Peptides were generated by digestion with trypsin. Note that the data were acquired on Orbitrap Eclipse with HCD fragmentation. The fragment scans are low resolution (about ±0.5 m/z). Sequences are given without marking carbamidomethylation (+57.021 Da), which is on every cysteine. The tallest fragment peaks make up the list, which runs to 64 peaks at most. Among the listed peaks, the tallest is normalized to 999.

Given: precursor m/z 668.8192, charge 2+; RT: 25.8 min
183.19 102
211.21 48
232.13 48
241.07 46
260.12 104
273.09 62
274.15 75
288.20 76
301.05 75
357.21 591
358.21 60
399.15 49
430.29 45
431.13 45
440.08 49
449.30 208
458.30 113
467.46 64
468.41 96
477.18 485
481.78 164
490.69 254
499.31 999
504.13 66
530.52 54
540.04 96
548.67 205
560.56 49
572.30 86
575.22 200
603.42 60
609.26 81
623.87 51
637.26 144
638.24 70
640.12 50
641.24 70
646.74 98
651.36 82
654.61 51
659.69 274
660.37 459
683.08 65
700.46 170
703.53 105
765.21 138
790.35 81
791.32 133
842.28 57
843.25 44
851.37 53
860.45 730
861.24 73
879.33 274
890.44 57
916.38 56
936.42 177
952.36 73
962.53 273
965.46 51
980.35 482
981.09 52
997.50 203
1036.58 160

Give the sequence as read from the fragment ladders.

Precursor at m/z 668.8192 and 2+, hence neutral mass 1335.624 Da.

y series, C-terminal end first, starting from the mass of water plus a proton (19.018):
y2 260.12: +241.10 = a mass that would fit K/Q + L/I
y3 357.21: +97.09 = P
y4 458.30: +101.09 = T
y5 572.30: +114.00 = N
y6 700.46: +128.16 = K/Q
y7 860.45: +159.99 = C(+57.02)
y8 997.50: +137.05 = H
MH+ exceeds the last y ion by 339.13, corresponding to residues not identified by this step

The b series goes from the N-terminus, and its starting value is a proton (1.007):
b ion 241.07: +240.06 = residues not identified by this step
b ion 477.18: +236.11 = a mass that would fit H + V
b ion 637.26: +160.08 = C(+57.02)
b ion 765.21: +127.95 = K/Q
b ion 879.33: +114.12 = N
b ion 980.35: +101.02 = T
Beyond the last b ion, up to the whole peptide (MH+, less water): 338.27 = residues not identified by this step

From b 241.07, y 997.50 and the neutral mass: 99.07 = V

Reading, N- to C-terminus: (240.06 Da)VHC(K/Q)NTP(241.10 Da) (unresolved stretches are given as masses).

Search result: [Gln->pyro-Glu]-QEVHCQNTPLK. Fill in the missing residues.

240.06: [Gln->pyro-Glu]-QE, 240.075 by calculation
241.10: LK, 241.179 by calculation
Whole peptide: calculated 1335.624 Da, measured 1335.624.

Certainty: almost certain, 99%
Explained peaks: {"499.31": "y8++", "860.45": "y7", "357.21": "y3", "477.18": "b4", "980.35": "b8", "879.33": "b7", "659.69": "prec-H2O++", "449.30": "a4", "997.50": "y8", "700.46": "y6", "637.26": "b5", "765.21": "b6", "458.30": "y4", "260.12": "y2", "572.30": "y5", "609.26": "a5", "952.36": "a8", "638.24": "b5 isotope", "358.21": "y3 isotope", "851.37": "a7", "241.07": "b2"}